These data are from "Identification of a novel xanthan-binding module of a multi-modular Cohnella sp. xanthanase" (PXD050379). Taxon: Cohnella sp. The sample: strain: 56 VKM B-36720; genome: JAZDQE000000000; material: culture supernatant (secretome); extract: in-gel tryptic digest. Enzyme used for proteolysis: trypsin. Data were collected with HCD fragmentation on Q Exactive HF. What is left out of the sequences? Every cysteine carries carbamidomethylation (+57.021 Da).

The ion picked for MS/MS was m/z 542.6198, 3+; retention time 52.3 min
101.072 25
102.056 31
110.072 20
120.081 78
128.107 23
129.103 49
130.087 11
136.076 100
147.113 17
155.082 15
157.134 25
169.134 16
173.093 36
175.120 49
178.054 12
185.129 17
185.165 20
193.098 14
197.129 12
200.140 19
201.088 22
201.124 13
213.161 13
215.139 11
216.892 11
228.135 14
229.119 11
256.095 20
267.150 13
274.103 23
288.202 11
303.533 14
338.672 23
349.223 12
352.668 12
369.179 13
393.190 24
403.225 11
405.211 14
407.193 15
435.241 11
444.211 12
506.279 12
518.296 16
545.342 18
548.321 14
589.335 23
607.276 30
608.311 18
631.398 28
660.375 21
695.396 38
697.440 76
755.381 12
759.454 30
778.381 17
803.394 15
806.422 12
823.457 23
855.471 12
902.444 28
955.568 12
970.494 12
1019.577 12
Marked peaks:
m/z 175.120: y1
m/z 288.202: y2
m/z 435.241: y3
m/z 548.321: y4
m/z 695.396: y5
m/z 823.457: y6
m/z 1019.577: y8
m/z 201.088: b2
m/z 444.211: b4
m/z 607.276: b5
m/z 352.668: b6++
m/z 803.394: b7
m/z 631.398: y5-CH4SO
m/z 759.454: y6-CH4SO
m/z 806.422: y6-NH3
m/z 173.093: a2
m/z 407.193: internal-DKY
m/z 101.072: Imm-Q
m/z 102.056: Imm-E
m/z 120.081: Imm-F
m/z 136.076: Imm-Y
Peptide: AEDKYPVQFLM[Oxidation]IR
Est. probability: 99%
Alternative assignments: none in contention
Mods: oxidation on M11
Mass error: +5.7 ppm
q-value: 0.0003
From protein: Carbohydrate ABC transporter permease (KB449_19575, A0ABT6TLJ1)
Position in protein: 227-239